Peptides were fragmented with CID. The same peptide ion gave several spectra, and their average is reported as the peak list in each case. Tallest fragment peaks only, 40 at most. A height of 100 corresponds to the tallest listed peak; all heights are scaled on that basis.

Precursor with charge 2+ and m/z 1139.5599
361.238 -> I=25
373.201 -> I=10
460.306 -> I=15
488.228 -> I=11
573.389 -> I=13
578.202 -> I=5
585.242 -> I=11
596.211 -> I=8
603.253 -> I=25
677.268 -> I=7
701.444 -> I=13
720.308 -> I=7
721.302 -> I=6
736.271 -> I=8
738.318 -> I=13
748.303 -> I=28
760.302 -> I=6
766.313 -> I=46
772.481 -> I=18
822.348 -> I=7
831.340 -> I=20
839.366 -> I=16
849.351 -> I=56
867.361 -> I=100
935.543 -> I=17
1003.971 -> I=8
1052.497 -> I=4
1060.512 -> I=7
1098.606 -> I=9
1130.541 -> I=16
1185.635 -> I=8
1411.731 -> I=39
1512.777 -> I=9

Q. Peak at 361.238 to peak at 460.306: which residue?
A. A gap of 99.068 fits valine (V), residue mass 99.068.

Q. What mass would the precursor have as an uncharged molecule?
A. The calculation (m/z − 1.00728) × 2 returns 2277.105 Da.

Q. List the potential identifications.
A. ASLTDDYTPESYYAQLVLTK, 99%

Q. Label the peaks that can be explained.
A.
361.238	y3
373.201	b4
460.306	y4
488.228	b5
573.389	y5
585.242	b6-H2O
603.253	b6
701.444	y6
738.318	a7
748.303	b7-H2O
766.313	b7
772.481	y7
839.366	a8
849.351	b8-H2O
867.361	b8
935.543	y8
1003.971	y17++
1060.512	y18++
1098.606	y9
1130.541	parent-H2O++
1185.635	y10
1411.731	y12
1512.777	y13

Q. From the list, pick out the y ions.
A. y3, y4, y5, y6, y7, y8, y9, y10, y12, y13, y17 and y18.

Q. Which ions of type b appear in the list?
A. b4, b5, b6, b7 and b8.

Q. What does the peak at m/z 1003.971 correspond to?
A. m/z 1003.971 is assigned as y17++, that is, the last 17 residues (TDDYTPESYYAQLVLTK), charge 2+.

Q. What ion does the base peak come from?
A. The signal at m/z 867.361 corresponds to b8, namely the first 8 residues (ASLTDDYT), charge 1+.